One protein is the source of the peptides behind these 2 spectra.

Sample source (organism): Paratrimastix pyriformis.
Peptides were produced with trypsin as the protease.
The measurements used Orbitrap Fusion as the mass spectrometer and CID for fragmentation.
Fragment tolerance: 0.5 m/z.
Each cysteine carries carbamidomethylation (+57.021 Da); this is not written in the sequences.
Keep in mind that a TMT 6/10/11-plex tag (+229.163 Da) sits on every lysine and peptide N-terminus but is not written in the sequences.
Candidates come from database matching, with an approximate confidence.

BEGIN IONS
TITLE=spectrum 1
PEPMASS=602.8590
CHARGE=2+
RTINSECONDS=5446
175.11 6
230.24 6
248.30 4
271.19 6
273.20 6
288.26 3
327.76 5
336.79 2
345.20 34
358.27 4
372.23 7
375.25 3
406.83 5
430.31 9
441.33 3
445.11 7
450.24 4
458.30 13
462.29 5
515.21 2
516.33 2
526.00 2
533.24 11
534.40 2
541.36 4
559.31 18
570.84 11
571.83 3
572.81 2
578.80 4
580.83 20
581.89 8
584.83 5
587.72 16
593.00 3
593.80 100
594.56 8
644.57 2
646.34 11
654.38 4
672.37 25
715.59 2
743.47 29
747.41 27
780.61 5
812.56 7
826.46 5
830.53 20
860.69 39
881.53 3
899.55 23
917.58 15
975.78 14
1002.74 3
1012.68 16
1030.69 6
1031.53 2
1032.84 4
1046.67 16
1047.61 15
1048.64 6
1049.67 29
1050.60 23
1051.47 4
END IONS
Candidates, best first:
- DITLASSLR, 0.99
Fragment matches: 175.11 = y1 | 271.19 = y2-NH3 | 288.26 = y2 | 345.20 = b1 | 358.27 = y3-NH3 | 375.25 = y3 | 430.31 = a2 | 458.30 = b2 | 462.29 = y4 | 515.21 = y5-H2O | 516.33 = y5-NH3 | 533.24 = y5 | 534.40 = y5 13C | 541.36 = b3-H2O | 559.31 = b3 | 593.80 = prec-H2O++ | 646.34 = y6 | 654.38 = b4-H2O | 672.37 = b4 | 743.47 = b5 | 747.41 = y7 | 812.56 = b6-H2O | 830.53 = b6 | 860.69 = y8 | 899.55 = b7-H2O | 917.58 = b7 | 1012.68 = b8-H2O | 1030.69 = b8 | 1031.53 = b8 13C

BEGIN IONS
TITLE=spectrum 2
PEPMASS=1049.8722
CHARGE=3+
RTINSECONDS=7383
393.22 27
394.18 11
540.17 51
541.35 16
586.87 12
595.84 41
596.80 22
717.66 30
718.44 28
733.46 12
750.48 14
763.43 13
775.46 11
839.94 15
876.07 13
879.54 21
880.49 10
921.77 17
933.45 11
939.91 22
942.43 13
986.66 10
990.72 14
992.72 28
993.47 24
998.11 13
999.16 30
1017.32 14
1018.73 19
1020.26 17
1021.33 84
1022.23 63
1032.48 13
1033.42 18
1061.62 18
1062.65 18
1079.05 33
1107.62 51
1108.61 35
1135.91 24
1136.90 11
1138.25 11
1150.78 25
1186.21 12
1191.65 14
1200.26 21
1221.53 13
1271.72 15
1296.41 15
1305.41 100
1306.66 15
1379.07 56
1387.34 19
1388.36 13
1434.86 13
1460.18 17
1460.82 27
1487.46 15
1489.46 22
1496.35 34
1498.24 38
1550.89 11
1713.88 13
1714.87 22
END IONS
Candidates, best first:
- YFPIEIDYGAAEDEDEAQEKK, 0.99
Fragment matches: 393.22 = b1 | 540.17 = b2 | 541.35 = b2 13C | 595.84 = y6++ | 733.46 = y2 | 750.48 = b4 | 775.46 = y9++ | 839.94 = y10++ | 879.54 = b5 | 880.49 = b5 13C | 939.91 = y13++ | 990.72 = y4 | 992.72 = b6 | 1021.33 = y14++ | 1061.62 = y5 | 1107.62 = b7 | 1108.61 = b7 13C | 1434.86 = y8 | 1713.88 = b13

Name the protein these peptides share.
Poly [ADP-ribose] polymerase (PAPYR_5894, A0ABQ8UHS5).

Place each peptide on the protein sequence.
YFPIEIDYGAAEDEDEAQEKK (100-120), DITLASSLR (506-514).

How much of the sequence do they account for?
Residue count: 30 covered of 546 total (5%).